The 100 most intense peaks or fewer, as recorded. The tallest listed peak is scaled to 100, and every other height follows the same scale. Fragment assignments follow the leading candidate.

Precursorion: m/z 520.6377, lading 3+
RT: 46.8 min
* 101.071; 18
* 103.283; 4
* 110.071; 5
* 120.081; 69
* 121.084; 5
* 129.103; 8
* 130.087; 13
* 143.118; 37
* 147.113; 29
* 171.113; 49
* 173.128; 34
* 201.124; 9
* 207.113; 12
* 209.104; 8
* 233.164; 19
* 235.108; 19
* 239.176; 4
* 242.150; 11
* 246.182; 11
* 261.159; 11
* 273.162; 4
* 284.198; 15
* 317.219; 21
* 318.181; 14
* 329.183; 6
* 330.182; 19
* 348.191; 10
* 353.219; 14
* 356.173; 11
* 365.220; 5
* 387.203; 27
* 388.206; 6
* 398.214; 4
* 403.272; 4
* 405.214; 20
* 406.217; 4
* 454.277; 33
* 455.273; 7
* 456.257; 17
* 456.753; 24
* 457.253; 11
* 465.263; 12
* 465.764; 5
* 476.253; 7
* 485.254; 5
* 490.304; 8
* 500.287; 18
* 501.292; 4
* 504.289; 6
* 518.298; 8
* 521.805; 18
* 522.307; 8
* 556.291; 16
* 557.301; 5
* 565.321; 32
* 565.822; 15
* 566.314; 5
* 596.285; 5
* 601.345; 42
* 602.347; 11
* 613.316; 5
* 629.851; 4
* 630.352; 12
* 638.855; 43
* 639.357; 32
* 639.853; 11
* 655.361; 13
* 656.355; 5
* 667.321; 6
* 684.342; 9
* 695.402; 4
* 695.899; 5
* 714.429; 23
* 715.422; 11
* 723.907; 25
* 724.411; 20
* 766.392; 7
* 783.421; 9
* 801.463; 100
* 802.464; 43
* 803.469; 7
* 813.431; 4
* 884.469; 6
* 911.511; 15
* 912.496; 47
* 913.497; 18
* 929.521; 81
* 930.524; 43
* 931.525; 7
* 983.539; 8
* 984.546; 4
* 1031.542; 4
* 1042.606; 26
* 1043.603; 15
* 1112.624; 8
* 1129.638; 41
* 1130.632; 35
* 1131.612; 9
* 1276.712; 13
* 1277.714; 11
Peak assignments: imm Q 101.071; imm H 110.071; imm F 120.081; imm F 13C 121.084; y1-H2O 129.103; y1-NH3 130.087; a2 143.118; y1 147.113; b2 171.113; internal SI-CO 173.128; internal SI 201.124; internal FS-CO 207.113; internal HA 209.104; internal IF-CO 233.164; internal FS 235.108; internal IQ 242.150; y2 246.182; internal IF 261.159; b3 284.198; y3 317.219; internal GIF 318.181; internal SIQ 329.183; internal IFS-H2O 330.182; internal IFS 348.191; internal FHA 356.173; internal GIFS 405.214; internal GIFS 13C 406.217; y4 454.277; y8-H2O++ 456.257; y8-NH3++ 456.753; y8-NH3++ 13C 457.253; y8++ 465.263; y8++ 13C 465.764; internal FSIQ 476.253; internal SLFH 485.254; a5 490.304; b5-H2O 500.287; b5-H2O 13C 501.292; b5 518.298; y10++ 565.321; y10++ 13C 565.822; y5 601.345; y5 13C 602.347; y11-H2O++ 629.851; y11++ 638.855; y11++ 13C 639.357; y11++ 13C2 639.853; y12++ 695.402; y12++ 13C 695.899; y6 714.429; y13++ 723.907; y13++ 13C 724.411; y7 801.463; y7 13C 802.464; y7 13C2 803.469; y8-H2O 911.511; y8-NH3 912.496; y8-NH3 13C 913.497; y8 929.521; y8 13C 930.524; y8 13C2 931.525; y9 1042.606; y9 13C 1043.603; y10-NH3 1112.624; y10 1129.638; y10 13C 1130.632; y11 1276.712; y11 13C 1277.714
What it could be: {"IGIFSIQSLFHAVK": 0.99}
PTMs: none
Elemental formula: C75H118N18O18
Error: +2.6 ppm
Share of listed intensity explained: 85%
Species: Cellulophaga lytica
Observed mass: 1558.891 Da
Order not shown by the fragments: none

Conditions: The study's record names Cellulophaga lytica and Pseudosulfitobacter pseudonitzschiae. Sample conditions: material: cells from agar colonies; medium: RMAR agar (1.2% agar). Cleavage enzyme: trypsin. The instrument in this experiment was Orbitrap Exploris 480; ions were fragmented by HCD.